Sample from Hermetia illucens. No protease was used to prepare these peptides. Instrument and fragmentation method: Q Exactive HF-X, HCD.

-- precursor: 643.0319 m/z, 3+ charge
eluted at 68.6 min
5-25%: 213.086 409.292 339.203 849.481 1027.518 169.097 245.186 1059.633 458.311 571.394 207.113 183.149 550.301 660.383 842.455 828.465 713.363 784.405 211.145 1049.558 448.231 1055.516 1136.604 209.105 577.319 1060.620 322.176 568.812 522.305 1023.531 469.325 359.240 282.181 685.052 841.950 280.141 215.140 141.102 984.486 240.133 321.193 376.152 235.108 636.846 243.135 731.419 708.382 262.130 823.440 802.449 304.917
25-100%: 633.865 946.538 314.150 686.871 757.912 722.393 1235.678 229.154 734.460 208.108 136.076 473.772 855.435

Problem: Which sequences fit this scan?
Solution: IELGHYAAPALVHAAPALL
P(correct): 99%

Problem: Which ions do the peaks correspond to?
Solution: {"imm(Y)": 136.08, "a2": 215.14, "internal AAP": 240.13, "b2": 243.14, "y2": 245.19, "internal HAA": 280.14, "internal PAL": 282.18, "a5": 522.31, "b5": 550.30, "b11++": 568.81, "b13++": 686.87, "b6": 713.36, "b14++": 722.39, "b15++": 757.91, "b7": 784.41, "b17++": 841.95, "b17++ 13C": 842.46, "b8": 855.44, "b10": 1023.53, "b11": 1136.60, "b12": 1235.68}